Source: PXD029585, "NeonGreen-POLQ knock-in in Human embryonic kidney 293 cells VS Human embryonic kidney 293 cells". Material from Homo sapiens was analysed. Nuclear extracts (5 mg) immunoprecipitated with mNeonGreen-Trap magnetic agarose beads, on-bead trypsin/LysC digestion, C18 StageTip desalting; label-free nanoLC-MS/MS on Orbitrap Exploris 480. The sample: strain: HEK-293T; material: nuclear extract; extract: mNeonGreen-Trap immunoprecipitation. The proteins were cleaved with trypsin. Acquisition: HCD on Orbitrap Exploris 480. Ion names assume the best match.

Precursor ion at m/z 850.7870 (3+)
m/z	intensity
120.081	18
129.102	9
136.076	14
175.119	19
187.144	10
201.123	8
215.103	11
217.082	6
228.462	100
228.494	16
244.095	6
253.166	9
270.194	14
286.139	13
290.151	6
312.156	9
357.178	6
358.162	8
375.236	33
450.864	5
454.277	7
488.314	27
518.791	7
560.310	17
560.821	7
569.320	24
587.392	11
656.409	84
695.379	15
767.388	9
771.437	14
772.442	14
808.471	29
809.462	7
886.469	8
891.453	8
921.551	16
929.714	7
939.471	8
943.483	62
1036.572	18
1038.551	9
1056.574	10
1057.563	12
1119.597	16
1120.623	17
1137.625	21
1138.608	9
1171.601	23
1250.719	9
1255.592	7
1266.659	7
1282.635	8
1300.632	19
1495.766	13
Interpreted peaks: 175.119 [y1], 375.236 [y3], 488.314 [y4], 656.409 [y6], 771.437 [y7], 886.469 [y8], 943.483 [y9], 1056.574 [y10], 1171.601 [y11], 1300.632 [y12], 270.194 [b2], 454.277 [b4], 695.379 [b7], 808.471 [b8], 921.551 [b9], 1036.572 [b10], 518.791 [b10++], 1137.625 [b11], 569.320 [b11++], 1250.719 [b12], 1038.551 [y10-H2O], 1282.635 [y12-H2O], 253.166 [b2-NH3], 1119.597 [b11-H2O], 560.310 [b11-H2O++], 939.471 [b18-NH3++], 201.123 [internal SL], 217.082 [internal DT], 286.139 [internal DLG], 358.162 [internal IED]
ID: LRPSPGSLLDTIEDLGDDPALSLR [99%]
Chemical formula: C110H184N30O39; Theoretical neutral mass: 2549.3337 Da; Intensity explained: 62%; Organism: Homo sapiens; Residues the ladder does not order: L1-R2, P3-S4, P5-S7, P19-A20, S22-L23